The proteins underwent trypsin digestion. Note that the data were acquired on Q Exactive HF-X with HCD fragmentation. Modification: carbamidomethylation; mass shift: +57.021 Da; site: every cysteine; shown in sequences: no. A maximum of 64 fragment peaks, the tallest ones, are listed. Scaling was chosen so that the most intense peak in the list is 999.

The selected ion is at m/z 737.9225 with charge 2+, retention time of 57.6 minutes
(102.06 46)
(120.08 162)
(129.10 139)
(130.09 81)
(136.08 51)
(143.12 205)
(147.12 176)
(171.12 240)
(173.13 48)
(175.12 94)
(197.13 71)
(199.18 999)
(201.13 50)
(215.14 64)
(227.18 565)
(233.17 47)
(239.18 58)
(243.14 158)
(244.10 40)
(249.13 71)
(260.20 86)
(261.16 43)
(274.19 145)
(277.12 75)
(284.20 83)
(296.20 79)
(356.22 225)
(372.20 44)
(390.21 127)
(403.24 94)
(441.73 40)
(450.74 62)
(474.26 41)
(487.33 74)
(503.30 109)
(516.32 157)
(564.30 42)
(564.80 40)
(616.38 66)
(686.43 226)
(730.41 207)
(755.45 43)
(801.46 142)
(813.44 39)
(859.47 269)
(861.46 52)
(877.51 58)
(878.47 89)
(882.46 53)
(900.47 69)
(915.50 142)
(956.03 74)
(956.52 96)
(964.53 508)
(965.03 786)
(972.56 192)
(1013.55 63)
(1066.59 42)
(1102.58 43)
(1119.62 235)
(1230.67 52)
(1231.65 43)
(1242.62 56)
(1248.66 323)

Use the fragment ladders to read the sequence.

The precursor has m/z 737.9225 and charge 2+, which gives a neutral mass of 1473.830 Da.

Here is the y series, read from the C-terminus and starting from water plus a proton (19.018):
y1 147.12: +128.10 = K
y2 260.20: +113.08 = L/I
y4 487.33: +227.13 = perhaps A + R, or L/I + N, or Q + V (order unknown)
y6 730.41: +243.08 = perhaps D + Q, or E + N (order unknown)
y8 972.56: +242.15 = perhaps K + N (order unknown)
y9 1119.62: +147.06 = F
y10 1248.66: +129.04 = E
What remains between the final y ion and the whole peptide (MH+)? 226.18 = tentatively L/I + L/I

b series (read from the N-terminus; start 1.007, a proton):
b2 227.18: +226.17 = tentatively L/I + L/I
b3 356.22: +129.04 = E
b4 503.30: +147.08 = F
b5 616.38: +113.08 = L/I
b7 859.47: +243.09 = perhaps D + Q, or E + N, or G + W (order unknown)

Given the precursor mass, the b ion at 616.38 and the y ion at 730.41 break bonds that are 129.06 apart: E
Given the precursor mass, the b ion at 859.47 and the y ion at 730.41 break bonds that are 114.03 apart: N
Given the precursor mass, the b ion at 859.47 and the y ion at 487.33 break bonds that are 129.05 apart: E

Together the steps give [gap 226.17]EFLENE[gap 227.13]LK, with each open stretch written as its mass. Each L may be isoleucine.

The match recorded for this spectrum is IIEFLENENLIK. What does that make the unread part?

The gap of 226.17 is II, calculated 226.168.
The gap of 227.13 is NL, calculated 227.127.
Its calculated mass is 1473.808 Da, and the precursor gives 1473.830.

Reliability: 99%
Identified fragments: 147.12 [y1] | 260.20 [y2] | 487.33 [y4] | 730.41 [y6] | 972.56 [y8] | 1119.62 [y9] | 1248.66 [y10] | 227.18 [b2] | 356.22 [b3] | 503.30 [b4] | 616.38 [b5] | 859.47 [b7] | 129.10 [y1-H2O] | 130.09 [y1-NH3] | 199.18 [a2] | 372.20 [internal IEF-H2O] | 390.21 [internal IEF] | 102.06 [imm E] | 120.08 [imm F]